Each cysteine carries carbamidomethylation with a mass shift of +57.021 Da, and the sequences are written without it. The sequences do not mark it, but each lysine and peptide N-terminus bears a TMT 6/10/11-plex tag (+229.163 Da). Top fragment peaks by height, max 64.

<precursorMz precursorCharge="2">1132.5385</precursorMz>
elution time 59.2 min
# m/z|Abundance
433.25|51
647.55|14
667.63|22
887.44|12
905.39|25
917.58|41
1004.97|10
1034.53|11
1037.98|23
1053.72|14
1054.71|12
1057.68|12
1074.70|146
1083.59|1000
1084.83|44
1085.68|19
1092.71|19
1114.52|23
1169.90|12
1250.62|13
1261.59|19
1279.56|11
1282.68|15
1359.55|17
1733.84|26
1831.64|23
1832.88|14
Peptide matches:
- KGTGDCS[+79.9663]DEEVDGK (0.85)
- KGT[+79.9663]GDCSDEEVDGK (0.05)
The site of the modification is ambiguous.
Molecular formula: C81[13C]12H154N20[15N]3O37PS | Calculated mass: 2263.0648 Da | Bond coverage: 3 of 13 | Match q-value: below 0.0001 | Protein match: Myosin-9 (Myh9, Q8VDD5) | Position in protein: 1937-1950 | Residues whose order the peaks leave open: K1-D5, C6-D8, E9-D12, G13-K14
Peaks accounted for for the first candidate: 433.25 y2; 905.39 y6; 917.58 b5; 1359.55 b8; 1831.64 b12; 1261.59 b8-H3PO4; 1733.84 b12-H3PO4; 1083.59 precursor-H3PO4²⁺

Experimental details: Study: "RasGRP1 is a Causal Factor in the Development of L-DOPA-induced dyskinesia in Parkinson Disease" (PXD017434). Organism of origin: Mus musculus. Recorded for this sample: material: striatum; treatment: L-DOPA; extract: phosphopeptide enrichment (Fe-NTA). The peptides come from proteins digested with trypsin. MS2 spectra: CID, acquired on Orbitrap Fusion. Fragment m/z values are accurate only to about 0.5.